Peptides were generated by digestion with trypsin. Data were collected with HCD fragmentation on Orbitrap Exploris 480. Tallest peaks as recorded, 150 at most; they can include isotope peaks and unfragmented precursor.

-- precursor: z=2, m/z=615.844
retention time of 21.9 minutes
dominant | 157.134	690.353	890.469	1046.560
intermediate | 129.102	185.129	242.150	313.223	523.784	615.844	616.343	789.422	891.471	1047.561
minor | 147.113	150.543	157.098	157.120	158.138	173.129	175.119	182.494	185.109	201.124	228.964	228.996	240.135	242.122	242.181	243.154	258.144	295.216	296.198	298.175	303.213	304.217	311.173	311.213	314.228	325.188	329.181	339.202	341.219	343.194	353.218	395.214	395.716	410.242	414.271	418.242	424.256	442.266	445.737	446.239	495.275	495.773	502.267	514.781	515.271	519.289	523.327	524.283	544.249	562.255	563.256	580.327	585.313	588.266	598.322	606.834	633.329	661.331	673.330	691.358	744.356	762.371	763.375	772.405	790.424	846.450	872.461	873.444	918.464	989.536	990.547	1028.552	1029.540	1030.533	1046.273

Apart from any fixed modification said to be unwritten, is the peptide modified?
None.

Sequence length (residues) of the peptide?
It has 12 residues.

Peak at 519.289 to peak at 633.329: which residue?
Observed difference: 114.040. Matching residue: asparagine (N). Residue mass: 114.043.

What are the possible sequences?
{"AIGVTVGNTDRK": "99%"}

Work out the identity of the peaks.
  129.102 y1-18
  147.113 y1
  157.098 GV internal
  157.134 a2
  158.138 a2 M+1
  173.129 VT-28 internal
  185.129 b2
  201.124 VT internal
  240.135 GVT-18 internal
  242.150 b3
  243.154 b3 M+1
  258.144 GVT internal
  303.213 y2
  304.217 y2 M+1
  313.223 a4
  314.228 a4 M+1
  341.219 b4
  395.214 y7^2
  395.716 y7^2 M+1
  414.271 a5
  418.242 y3
  424.256 b5-18
  442.266 b5
  445.737 y8^2
  446.239 y8^2 M+1
  495.275 y9^2
  495.773 y9^2 M+1
  502.267 y4-17
  514.781 y10-18^2
  515.271 y10-17^2
  519.289 y4
  523.327 b6-18
  523.784 y10^2
  524.283 y10^2 M+1
  580.327 y11^2
  606.834 p-18^2
  615.844 p^2
  616.343 p^2 M+1
  633.329 y5
  673.330 y6-17
  690.353 y6
  691.358 y6 M+1
  789.422 y7
  790.424 y7 M+1
  872.461 y8-18
  873.444 y8-17
  890.469 y8
  891.471 y8 M+1
  989.536 y9
  990.547 y9 M+1
  1028.552 y10-18
  1029.540 y10-17
  1046.560 y10
  1047.561 y10 M+1

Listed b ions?
b2, b3, b4 and b5.